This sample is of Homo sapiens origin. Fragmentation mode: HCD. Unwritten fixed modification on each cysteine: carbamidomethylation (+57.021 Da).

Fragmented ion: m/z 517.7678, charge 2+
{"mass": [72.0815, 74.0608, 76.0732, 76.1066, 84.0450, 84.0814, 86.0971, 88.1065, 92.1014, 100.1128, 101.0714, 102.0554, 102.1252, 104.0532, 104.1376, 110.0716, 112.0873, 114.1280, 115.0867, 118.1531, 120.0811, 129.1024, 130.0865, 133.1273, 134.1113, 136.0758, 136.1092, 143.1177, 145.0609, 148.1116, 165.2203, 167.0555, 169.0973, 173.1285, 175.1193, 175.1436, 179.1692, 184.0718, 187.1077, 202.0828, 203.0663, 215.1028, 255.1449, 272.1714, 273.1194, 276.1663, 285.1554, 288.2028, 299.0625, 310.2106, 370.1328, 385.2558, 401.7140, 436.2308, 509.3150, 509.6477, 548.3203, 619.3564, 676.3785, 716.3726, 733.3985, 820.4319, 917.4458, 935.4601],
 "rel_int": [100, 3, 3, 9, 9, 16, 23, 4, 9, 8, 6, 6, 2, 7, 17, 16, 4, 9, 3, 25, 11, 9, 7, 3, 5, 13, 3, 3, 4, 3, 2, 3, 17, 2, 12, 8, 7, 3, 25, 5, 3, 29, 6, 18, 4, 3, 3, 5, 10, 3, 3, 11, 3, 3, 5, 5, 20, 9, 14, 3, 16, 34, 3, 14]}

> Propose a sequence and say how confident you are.
VDSGGAYLPR (confidence 0.99)

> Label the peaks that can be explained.
72.0815 = immonium V | 86.0971 = immonium L/I | 112.0873 = immonium R-NH3 | 136.0758 = immonium Y | 145.0609 = internal-SG | 175.1193 = y1 | 184.0718 = internal-SGG-H2O | 187.1077 = a2 | 202.0828 = internal-SGG | 203.0663 = internal-DS | 215.1028 = b2 | 255.1449 = y2-NH3 | 272.1714 = y2 | 273.1194 = internal-SGGA | 385.2558 = y3 | 401.7140 = y8-H2O 2+ | 548.3203 = y4 | 619.3564 = y5 | 676.3785 = y6 | 716.3726 = y7-NH3 | 733.3985 = y7 | 820.4319 = y8 | 917.4458 = y9-H2O | 935.4601 = y9

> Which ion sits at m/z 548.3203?
m/z 548.3203 corresponds to y4, i.e. the last 4 residues (YLPR), charge 1+.

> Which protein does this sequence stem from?
Methylcrotonoyl-CoA carboxylase beta chain, mitochondrial (MCCC2, Q9HCC0), residues 171 to 180.

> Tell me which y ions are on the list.
y1, y2, y3, y4, y5, y6, y7, y8 and y9.

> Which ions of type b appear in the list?
b2.